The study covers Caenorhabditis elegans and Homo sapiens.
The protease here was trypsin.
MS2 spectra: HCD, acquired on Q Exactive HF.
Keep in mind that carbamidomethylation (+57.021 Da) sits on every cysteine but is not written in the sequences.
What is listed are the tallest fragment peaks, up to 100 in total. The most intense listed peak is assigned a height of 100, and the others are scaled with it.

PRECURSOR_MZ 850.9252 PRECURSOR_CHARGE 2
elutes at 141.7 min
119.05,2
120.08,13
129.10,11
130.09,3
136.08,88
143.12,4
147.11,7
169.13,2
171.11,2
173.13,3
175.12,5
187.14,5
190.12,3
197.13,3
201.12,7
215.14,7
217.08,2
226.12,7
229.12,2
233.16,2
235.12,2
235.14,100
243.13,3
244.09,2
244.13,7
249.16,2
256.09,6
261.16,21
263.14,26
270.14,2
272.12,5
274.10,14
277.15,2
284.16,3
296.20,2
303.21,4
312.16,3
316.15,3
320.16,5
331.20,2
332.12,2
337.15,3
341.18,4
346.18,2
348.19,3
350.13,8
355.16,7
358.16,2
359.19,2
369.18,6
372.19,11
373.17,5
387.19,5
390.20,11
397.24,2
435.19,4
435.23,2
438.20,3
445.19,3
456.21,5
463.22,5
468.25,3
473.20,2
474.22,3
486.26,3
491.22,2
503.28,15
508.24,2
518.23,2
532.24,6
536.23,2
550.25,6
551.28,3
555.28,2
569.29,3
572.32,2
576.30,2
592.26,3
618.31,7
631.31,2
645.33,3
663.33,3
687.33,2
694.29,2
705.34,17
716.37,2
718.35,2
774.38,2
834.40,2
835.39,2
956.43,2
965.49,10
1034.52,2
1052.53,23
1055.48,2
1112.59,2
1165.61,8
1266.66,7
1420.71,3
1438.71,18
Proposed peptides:
1) YVGDTLSIFSDIENK (prob. 99%)
Precursor error: +3.2 ppm; Explained intensity: 79%; Cleavages seen: 12 of 14; Organism: Caenorhabditis elegans; Precursor neutral mass: 1699.836 Da
Peak identities: imm(F) at 120.08; y1-H2O+ at 129.10; y1-NH3+ at 130.09; imm(Y) at 136.08; y1+ at 147.11; int(LS-CO) at 173.13; int(TL-CO) at 187.14; int(TL-H2O) at 197.13; int(LS) at 201.12; int(TL) at 215.14; int(DT) at 217.08; int(DI) at 229.12; a2+ at 235.14; int(EN) at 244.09; y2-NH3+ at 244.13; int(GDT-H2O) at 256.09; y2+ at 261.16; b2+ at 263.14; int(VGD) at 272.12; int(GDT) at 274.10; int(SDI) at 316.15; b3+ at 320.16; int(FSD-H2O) at 332.12; int(SIF) at 348.19; int(FSD) at 350.13; int(DIE) at 358.16; y3-H2O+ at 372.19; y3-NH3+ at 373.17; int(GDTL) at 387.19; y3+ at 390.20; b4+ at 435.19; int(SIFS) at 435.23; int(IFSD) at 463.22; y4-NH3+ at 486.26; y4+ at 503.28; a5+ at 508.24; b5-H2O+ at 518.23; b5+ at 536.23; y5+ at 618.31; b6-H2O+ at 631.31; y6-H2O+ at 687.33; y6+ at 705.34; b7-H2O+ at 718.35; y7-H2O+ at 834.40; y7-NH3+ at 835.39; y8+ at 965.49; y9-H2O+ at 1034.52; y9+ at 1052.53; y10+ at 1165.61; y11+ at 1266.66; y13-H2O+ at 1420.71; y13+ at 1438.71